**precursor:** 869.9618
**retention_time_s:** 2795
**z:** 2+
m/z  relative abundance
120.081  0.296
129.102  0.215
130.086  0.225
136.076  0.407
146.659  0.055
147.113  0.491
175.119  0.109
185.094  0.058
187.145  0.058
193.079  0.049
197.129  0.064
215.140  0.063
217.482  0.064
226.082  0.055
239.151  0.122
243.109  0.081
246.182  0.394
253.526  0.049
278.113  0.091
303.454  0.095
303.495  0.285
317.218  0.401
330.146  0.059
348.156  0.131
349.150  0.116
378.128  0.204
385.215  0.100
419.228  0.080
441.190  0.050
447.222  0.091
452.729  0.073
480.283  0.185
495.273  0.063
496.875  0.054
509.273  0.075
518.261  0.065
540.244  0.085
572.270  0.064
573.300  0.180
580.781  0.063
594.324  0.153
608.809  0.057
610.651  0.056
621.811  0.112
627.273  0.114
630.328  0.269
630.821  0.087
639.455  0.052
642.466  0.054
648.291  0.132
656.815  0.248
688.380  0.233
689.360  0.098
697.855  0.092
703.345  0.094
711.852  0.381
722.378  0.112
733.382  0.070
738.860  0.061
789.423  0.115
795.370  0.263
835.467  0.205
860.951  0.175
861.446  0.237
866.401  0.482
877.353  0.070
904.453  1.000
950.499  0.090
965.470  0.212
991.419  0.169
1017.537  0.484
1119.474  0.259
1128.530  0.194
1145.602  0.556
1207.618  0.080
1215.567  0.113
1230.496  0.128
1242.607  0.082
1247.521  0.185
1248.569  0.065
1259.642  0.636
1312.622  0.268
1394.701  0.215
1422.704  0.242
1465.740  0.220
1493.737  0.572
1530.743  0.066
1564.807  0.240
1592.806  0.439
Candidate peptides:
* VREFGVTDIQNYAVK (very strong)
Modified residues: none | Error: +2.3 ppm | Backbone bonds with an ion: 11 of 14 | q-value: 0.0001 | Protein: Hsc70Cb, isoform G (Hsp110, M9MSL3) | Residues: 386-400 | Taxon: Drosophila melanogaster | Neutral mass: 1737.909 Da
Identified fragments: y1 147.113, y2 246.182, y3 317.218, y4 480.283, y5 594.324, y6 722.378, y7 835.467, y8 950.499, y11 1207.618, b3 385.215, b6 688.380, b7 789.423, b8 904.453, b8^2 452.729, b9 1017.537, b9^2 509.273, b10 1145.602, b10^2 573.300, b11 1259.642, b11^2 630.328, b12 1422.704, b12^2 711.852, b13 1493.737, b14 1592.806, y1-18 129.102, y1-17 130.086, y13-18 1465.740, y13-18^2 733.382, b2-17 239.151, b11-17 1242.607, b11-17^2 621.811, b12-17^2 703.345, b13-17^2 738.860, a12 1394.701, a14 1564.807, prec-18^2 860.951, prec-17^2 861.446, int QN 243.109, int NY 278.113, int NYA 349.150, Imm-F 120.081, Imm-Y 136.076
Probably mixed in: DDFLQQNSYSSYDR/2 at m/z 869.37, with y1 175.119, b3 378.128, y4 540.244, y5 627.273, y8 991.419, y9 1119.474, y10 1247.521

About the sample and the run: Source organism: Drosophila melanogaster. Experimental condition: material: cultured cells; medium: Schneider's Drosophila medium; time: 48 h. Proteolytic enzyme: trypsin. Note that the data were acquired on Q Exactive HF with HCD fragmentation.